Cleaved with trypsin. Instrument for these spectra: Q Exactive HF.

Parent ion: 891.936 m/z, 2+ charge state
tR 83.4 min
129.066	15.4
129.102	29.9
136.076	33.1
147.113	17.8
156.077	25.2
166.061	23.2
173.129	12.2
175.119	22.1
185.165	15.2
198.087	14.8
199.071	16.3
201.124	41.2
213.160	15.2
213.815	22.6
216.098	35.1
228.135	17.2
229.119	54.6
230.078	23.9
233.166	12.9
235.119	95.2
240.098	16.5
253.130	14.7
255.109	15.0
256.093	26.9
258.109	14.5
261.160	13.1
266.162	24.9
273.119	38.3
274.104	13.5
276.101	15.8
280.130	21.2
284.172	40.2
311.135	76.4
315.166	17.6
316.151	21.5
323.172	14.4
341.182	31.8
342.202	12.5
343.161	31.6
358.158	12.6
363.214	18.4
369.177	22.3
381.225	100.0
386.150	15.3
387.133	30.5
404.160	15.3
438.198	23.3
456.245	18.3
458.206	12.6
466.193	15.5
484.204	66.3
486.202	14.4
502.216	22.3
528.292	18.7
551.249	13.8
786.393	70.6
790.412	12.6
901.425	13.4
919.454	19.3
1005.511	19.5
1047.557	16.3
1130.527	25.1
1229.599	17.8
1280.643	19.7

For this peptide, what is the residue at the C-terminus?
Lysine, K.

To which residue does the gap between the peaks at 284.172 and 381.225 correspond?
That is a gap of 97.053, so it matches proline (P) (residue mass 97.053).

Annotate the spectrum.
[(147.113, "y1"), (284.172, "y2"), (381.225, "y3"), (528.292, "y4"), (1005.511, "y8"), (1280.643, "y10"), (216.098, "b2"), (273.119, "b3"), (404.160, "b4"), (129.102, "y1-H2O"), (266.162, "y2-H2O"), (363.214, "y3-H2O"), (198.087, "b2-H2O"), (199.071, "b2-NH3"), (255.109, "b3-H2O"), (256.093, "b3-NH3"), (386.150, "b4-H2O"), (387.133, "b4-NH3"), (486.202, "b5-NH3"), (276.101, "SGM internal"), (136.076, "imm(Y)")]

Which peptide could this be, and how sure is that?
#1 QSGMVFQSYNLFPHK | 0.99

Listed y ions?
y1, y2, y3, y4, y8 and y10.